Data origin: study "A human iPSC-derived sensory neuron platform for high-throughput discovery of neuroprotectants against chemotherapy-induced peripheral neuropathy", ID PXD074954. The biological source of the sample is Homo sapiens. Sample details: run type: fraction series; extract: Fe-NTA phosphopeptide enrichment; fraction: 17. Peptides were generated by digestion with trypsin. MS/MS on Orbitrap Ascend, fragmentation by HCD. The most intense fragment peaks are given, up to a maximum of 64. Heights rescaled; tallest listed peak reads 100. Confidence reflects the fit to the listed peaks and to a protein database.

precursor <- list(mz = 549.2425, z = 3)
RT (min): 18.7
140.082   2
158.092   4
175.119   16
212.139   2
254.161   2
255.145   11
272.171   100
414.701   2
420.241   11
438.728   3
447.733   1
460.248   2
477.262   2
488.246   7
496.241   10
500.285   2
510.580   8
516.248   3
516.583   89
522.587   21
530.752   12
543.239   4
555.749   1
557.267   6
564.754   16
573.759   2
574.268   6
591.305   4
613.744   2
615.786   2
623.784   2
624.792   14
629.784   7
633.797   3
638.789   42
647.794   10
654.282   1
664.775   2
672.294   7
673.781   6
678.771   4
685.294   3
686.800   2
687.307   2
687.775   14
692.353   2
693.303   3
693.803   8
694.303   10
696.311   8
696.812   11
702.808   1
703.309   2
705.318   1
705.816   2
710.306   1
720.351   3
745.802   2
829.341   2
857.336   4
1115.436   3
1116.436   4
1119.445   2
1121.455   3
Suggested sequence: [TMTpro]-DGNERDS[Phospho]SEPR (very high, 99%)
Precursor mass error: -0.5 ppm
Intensity explained: 69%
Backbone bonds with an ion: 9 of 10
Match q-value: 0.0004
Protein match: CXXC-type zinc finger protein 1 (CXXC1, Q9P0U4)
Location: 93-103
Observed mass: 1644.706 Da
Order taken from the database: S8-E9
Labelled peaks: y1-NH3 158.092, y1 175.119, y2-H2O 254.161, y2-NH3 255.145, y2 272.171, y7-H3PO4²⁺ 414.701, b1 420.241, b5²⁺ 438.728, b2 477.262, y4 488.246, b6²⁺ 496.241, prec-H3PO4³⁺ 516.583, b7-H3PO4²⁺ 530.752, prec-H2O³⁺ 543.239, y5-H3PO4 557.267, y10-H3PO4²⁺ 564.754, b3 591.305, y10²⁺ 613.744, b9-H3PO4²⁺ 638.789, y6-H3PO4 672.294, b9-H2O²⁺ 678.771, b9²⁺ 687.775, a4 692.353, b4 720.351